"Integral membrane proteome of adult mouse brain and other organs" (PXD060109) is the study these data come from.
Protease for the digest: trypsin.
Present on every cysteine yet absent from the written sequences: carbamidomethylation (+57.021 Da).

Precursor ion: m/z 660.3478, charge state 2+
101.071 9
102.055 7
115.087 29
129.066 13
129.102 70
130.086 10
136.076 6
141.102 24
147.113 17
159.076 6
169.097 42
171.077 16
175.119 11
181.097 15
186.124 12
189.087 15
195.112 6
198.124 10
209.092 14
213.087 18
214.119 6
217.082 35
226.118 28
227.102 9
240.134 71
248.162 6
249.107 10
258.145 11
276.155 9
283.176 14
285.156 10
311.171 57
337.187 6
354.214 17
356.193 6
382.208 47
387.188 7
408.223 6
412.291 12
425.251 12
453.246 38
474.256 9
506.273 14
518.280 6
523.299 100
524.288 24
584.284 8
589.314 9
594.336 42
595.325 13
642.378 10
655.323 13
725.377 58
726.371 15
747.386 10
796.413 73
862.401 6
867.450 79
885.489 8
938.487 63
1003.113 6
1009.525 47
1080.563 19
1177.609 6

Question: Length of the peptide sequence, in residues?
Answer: Peptide length = 15 residues.

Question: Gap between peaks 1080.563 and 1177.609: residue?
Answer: The step is 97.046; proline (P) has residue mass 97.053 and matches it.

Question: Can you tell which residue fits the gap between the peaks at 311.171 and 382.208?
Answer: The residue mass of alanine (A) is 71.037, which matches the gap of 71.037.

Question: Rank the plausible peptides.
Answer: AAPAAAAAMAPPGPR
How sure: 0.99

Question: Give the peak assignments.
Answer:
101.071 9 none
102.055 7 none
115.087 29 a2
129.066 13 none
129.102 70 none
130.086 10 none
136.076 6 none
141.102 24 internal-AP-CO
147.113 17 none
159.076 6 none
169.097 42 internal-AP
171.077 16 none
175.119 11 y1
181.097 15 none
186.124 12 none
189.087 15 none
195.112 6 internal-PP
198.124 10 none
209.092 14 none
213.087 18 none
214.119 6 internal-AAA
217.082 35 none
226.118 28 none
227.102 9 none
240.134 71 b3
248.162 6 none
249.107 10 none
258.145 11 none
276.155 9 none
283.176 14 a4
285.156 10 internal-AAAA
311.171 57 b4
337.187 6 none
354.214 17 a5
356.193 6 none
382.208 47 b5
387.188 7 none
408.223 6 none
412.291 12 none
425.251 12 a6
453.246 38 b6
474.256 9 none
506.273 14 b7-H2O
518.280 6 none
523.299 100 y5
524.288 24 b7
584.284 8 none
589.314 9 y13 2+
594.336 42 y6
595.325 13 b8
642.378 10 none
655.323 13 none
725.377 58 y7
726.371 15 none
747.386 10 none
796.413 73 y8
862.401 6 none
867.450 79 y9
885.489 8 none
938.487 63 y10
1003.113 6 none
1009.525 47 y11
1080.563 19 y12
1177.609 6 y13